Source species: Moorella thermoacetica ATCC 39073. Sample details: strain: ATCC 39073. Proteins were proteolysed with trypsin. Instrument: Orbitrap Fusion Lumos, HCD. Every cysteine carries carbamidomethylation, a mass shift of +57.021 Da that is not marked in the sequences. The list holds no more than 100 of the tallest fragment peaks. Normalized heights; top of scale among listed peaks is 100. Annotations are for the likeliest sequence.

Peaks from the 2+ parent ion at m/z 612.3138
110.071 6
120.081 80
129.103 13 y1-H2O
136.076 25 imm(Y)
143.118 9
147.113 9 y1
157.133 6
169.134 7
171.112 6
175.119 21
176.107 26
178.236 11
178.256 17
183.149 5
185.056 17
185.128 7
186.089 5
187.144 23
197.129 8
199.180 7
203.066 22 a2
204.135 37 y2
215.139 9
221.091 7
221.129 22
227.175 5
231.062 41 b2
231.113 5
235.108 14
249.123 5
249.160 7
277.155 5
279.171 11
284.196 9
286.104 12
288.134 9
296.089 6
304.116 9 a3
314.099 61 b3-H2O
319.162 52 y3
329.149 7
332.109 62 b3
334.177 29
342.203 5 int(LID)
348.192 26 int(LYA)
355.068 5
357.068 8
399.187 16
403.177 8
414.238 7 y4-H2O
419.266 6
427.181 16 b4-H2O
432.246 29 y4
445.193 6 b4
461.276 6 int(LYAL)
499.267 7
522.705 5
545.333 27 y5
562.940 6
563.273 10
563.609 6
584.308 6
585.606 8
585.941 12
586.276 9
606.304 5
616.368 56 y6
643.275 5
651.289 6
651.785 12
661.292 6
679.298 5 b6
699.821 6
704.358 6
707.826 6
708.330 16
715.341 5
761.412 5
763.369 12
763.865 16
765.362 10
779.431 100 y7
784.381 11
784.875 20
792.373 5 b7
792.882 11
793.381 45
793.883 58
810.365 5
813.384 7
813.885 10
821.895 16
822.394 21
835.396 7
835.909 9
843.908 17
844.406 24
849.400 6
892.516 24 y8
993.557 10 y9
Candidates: {"DDTLYALIDGK": "confident"}
PTMs: none; Chemical formula: C54H86N12O20; Monoisotopic mass: 1222.6081 Da; Share of listed intensity explained: 42%; Backbone bonds with an ion: 9 of 10; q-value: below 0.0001; Order taken from the database: none